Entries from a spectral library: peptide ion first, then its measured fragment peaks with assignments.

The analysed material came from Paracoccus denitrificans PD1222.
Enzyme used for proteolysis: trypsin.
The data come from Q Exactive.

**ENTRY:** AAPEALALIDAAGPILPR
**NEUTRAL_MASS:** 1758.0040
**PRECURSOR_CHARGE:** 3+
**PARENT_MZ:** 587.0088
m/z (Th)	Int.	Ion
130.066	0.13
136.076	0.18
157.134	0.11
159.092	0.14
175.119	0.56	y1
183.149	0.13
227.103	0.19	int PE
227.416	0.13
229.119	0.22	int ID
255.147	0.13	y2-NH3
272.172	0.38	y2
288.204	0.14
298.139	0.18	int APE
298.202	0.17	y5²⁺
300.156	0.11	int IDA
385.256	0.16	y3
482.263	0.18	int PEALA
498.340	0.14	y4
550.301	0.21
553.297	0.13	b6
595.389	0.63	y5
624.330	0.18	b7
652.417	1.00	y6
679.346	0.49
723.447	0.40	y7
792.427	0.50
823.449	0.15
824.463	0.13
909.513	0.44	y9
//
Probability: 0.99